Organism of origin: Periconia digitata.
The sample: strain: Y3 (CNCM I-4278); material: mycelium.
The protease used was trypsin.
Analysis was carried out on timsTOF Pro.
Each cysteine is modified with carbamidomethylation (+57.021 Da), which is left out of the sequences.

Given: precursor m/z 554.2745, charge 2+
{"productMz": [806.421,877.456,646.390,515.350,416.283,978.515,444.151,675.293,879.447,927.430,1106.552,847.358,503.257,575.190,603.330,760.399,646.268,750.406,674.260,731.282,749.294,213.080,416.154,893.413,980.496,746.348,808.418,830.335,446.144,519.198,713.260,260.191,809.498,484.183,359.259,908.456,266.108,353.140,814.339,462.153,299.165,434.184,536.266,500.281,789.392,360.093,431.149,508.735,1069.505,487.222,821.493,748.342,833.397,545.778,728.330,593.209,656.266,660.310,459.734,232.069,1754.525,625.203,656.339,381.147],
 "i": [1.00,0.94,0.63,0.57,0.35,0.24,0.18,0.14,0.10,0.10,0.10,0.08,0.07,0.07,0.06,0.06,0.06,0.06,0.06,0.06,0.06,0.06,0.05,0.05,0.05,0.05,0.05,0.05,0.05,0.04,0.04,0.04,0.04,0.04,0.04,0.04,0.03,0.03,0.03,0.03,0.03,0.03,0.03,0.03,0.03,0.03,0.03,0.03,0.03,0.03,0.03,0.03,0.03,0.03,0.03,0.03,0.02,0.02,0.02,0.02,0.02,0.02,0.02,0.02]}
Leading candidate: ETACMVGVLK
Certainty: confident
Next best: none
Mods: only the fixed ones; Calculated monoisotopic mass: 1106.5464 Da; From protein: Translation machinery-associated protein 20 (PDIGIT_LOCUS1199, A0A9W4XGZ4); Residues: 150-159; Organism: Periconia digitata; Order not shown by the fragments: L9-K10
Interpreted peaks: y2 = 260.191; y3 = 359.259; y4 = 416.283; y5 = 515.350; y6 = 646.390; y7 = 806.421; y8 = 877.456; y9 = 978.515; b5 = 593.209; b7 = 749.294; y7-NH3 = 789.392; b4-H2O = 444.151; b5-H2O = 575.190; b6-H2O = 674.260; b7-H2O = 731.282